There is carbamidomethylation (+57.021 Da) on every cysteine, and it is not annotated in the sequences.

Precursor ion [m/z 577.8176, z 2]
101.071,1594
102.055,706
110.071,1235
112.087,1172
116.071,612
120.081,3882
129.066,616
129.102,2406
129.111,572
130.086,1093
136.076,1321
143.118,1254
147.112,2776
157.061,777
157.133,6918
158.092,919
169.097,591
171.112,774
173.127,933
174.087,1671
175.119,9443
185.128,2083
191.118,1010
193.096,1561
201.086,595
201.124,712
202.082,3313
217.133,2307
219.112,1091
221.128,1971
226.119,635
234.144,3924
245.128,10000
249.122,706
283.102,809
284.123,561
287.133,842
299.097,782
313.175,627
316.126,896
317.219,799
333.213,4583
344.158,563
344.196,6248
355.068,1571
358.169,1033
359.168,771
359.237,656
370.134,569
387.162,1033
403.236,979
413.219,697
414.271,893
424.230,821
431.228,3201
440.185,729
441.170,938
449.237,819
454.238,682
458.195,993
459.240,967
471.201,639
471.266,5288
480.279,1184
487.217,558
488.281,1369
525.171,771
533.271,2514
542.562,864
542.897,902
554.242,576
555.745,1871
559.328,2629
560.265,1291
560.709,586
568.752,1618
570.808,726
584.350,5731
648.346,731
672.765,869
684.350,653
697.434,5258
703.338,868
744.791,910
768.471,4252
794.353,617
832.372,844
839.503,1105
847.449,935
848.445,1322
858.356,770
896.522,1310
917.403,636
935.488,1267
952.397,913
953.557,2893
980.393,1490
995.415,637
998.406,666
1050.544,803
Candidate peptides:
#1 NSGGAAILPAAGR | very strong
Elemental formula: C48H83N17O16
Monoisotopic mass: 1153.6204 Da
Mass error: +0.2 ppm
Bond coverage: 8 of 12
Source protein: 2-hydroxyacyl-CoA lyase (AXG93_3114s1020, A0A176W849)
Protein positions: 232-244
Measured neutral mass: 1153.621 Da
Cleavage: one end was not made by the enzyme
Annotated peaks: y(1) (175.119), y(5) (471.266), y(6) (584.350), y(7) (697.434), y(8) (768.471), y(9) (839.503), y(10) (896.522), y(11) (953.557), b(2) (202.082), b(4) (316.126), b(5) (387.162), b(6) (458.195), y(1)-NH3 (158.092), y(5)-NH3 (454.238), b(4)-NH3 (299.097), b(5)-NH3 (370.134), b(6)-H2O (440.185), b(6)-NH3 (441.170), a(2) (174.087), a(5) (359.168), imm. R-NH3 (112.087)

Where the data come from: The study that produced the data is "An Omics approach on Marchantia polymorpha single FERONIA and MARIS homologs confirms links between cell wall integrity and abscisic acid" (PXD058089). Material from Marchantia polymorpha was analysed. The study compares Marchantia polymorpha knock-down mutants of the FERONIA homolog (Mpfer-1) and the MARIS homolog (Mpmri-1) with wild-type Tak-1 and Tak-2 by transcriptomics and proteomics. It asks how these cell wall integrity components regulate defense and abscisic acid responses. Experimental condition: run type: fraction series; material: thallus with rhizoids; pooled conditions: Tak-1, Tak-2, Mpfer-1, Mpmri-1; extract: strong cation exchange fractionation; fraction: SCX fraction 6. Protein digestion was performed with trypsin. Spectra from Q Exactive Plus, fragmentation method HCD.